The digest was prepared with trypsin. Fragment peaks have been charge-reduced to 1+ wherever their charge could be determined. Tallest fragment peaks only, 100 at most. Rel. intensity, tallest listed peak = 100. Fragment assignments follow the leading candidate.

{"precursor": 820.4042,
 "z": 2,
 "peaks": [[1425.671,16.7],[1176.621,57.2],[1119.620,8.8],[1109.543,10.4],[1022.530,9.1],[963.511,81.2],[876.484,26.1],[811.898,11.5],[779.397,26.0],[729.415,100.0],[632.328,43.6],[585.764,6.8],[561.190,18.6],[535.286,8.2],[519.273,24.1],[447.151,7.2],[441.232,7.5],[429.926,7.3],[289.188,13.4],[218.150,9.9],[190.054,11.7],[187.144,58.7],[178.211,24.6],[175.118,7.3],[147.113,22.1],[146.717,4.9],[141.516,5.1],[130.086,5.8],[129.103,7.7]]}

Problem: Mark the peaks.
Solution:
| m/z | ion |
|---|---|
| 147.113 | y1 |
| 218.150 | y2 |
| 289.188 | y3 |
| 519.273 | y5 |
| 729.415 | y7 |
| 876.484 | y8 |
| 963.511 | y9 |
| 1119.620 | y11 |
| 1176.621 | y12 |
| 129.103 | y1-18 |
| 130.086 | y1-17 |
| 447.151 | b4-17 |
| 561.190 | b6-17 |
| 811.898 | prec-17^2 |
| 441.232 | PITE internal |

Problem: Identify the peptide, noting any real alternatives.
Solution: {"QSTM(ox)GGVSFPITEAAK": "99%"}